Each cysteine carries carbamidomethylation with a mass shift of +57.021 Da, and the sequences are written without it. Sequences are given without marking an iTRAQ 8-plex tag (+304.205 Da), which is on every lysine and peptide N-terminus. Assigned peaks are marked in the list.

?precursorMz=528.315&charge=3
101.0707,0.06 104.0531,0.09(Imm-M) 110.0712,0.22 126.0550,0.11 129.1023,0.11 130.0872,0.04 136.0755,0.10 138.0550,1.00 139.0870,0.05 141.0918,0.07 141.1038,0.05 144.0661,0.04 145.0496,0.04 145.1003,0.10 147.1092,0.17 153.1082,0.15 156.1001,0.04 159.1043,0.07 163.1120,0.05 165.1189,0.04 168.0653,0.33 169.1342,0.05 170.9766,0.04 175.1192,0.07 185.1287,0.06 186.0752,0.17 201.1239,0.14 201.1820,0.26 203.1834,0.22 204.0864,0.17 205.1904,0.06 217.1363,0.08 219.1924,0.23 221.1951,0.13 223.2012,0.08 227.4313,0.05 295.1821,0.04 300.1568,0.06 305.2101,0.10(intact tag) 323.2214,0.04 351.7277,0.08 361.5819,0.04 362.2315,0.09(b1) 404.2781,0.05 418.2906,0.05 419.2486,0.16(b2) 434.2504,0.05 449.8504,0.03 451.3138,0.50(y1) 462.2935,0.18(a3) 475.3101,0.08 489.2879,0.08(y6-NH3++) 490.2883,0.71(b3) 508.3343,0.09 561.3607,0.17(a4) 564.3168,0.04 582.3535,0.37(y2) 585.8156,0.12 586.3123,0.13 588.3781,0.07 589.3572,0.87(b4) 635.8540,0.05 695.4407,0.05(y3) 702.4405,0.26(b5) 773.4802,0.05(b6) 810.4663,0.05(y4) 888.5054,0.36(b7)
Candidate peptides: {"GGAVLADIMK": 0.99}
PTMs: only the fixed ones
Chemical formula: C56[13C]14H123N17[15N]2O19S
Matched intensity: 42%
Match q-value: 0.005
Observed mass: 1581.923 Da
Specificity: one end was not made by the enzyme

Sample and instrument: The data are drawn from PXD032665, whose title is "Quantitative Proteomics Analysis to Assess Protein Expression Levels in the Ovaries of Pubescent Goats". Species: Capra hircus. Recorded for this sample: strain: Anhui white goat; material: ovary; itraq mix: prepubertal and pubertal ovaries. The protease here was trypsin. Spectra were acquired on Q Exactive HF.